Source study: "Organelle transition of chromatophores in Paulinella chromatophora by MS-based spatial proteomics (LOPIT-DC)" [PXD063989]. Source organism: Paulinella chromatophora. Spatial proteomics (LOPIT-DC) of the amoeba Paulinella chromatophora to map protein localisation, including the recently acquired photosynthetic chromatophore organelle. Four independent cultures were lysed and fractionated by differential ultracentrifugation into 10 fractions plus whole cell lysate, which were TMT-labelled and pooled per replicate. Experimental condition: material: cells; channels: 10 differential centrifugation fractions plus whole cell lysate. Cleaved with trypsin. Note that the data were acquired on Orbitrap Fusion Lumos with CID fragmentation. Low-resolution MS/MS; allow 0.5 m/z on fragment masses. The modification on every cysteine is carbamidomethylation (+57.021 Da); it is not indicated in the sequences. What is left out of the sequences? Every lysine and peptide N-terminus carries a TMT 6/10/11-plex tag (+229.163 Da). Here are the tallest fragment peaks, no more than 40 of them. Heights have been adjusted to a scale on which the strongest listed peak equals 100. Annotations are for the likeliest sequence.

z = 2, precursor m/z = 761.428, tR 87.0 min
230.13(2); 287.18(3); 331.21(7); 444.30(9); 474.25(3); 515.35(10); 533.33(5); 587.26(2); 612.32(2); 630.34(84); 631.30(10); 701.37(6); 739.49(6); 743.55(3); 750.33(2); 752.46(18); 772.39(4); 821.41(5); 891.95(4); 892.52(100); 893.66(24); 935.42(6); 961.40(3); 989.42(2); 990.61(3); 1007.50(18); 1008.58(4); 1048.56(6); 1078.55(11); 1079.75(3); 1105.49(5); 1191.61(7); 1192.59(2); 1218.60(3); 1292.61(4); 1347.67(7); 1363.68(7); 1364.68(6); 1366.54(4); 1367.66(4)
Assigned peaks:
287.18	y_2-NH3
331.21	b_1
444.30	b_2
474.25	y_4
515.35	b_3
587.26	y_5
612.32	b_4-H2O
630.34	b_4
631.30	b_4 isotope
701.37	b_5
750.33	y_6
752.46	precursor-H2O++
772.39	b_6
821.41	y_7
892.52	y_8
893.66	y_8 isotope
935.42	b_7
989.42	y_9-H2O
990.61	y_9-NH3
1007.50	y_9
1008.58	y_9 isotope
1048.56	b_8
1078.55	y_10
1079.75	y_10 isotope
1105.49	b_9
1191.61	y_11
1192.59	y_11 isotope
1218.60	b_10
1347.67	b_11
Sequence: TLAN[+0.9840]AAYLGIER
Probability correct: 0.99
Close rivals: n/a
Elemental formula: C65[13C]4H113N16[15N]O21
Intensity explained: 89%
Backbone bonds with an ion: 11 of 11
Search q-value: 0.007
Observed mass: 1520.841 Da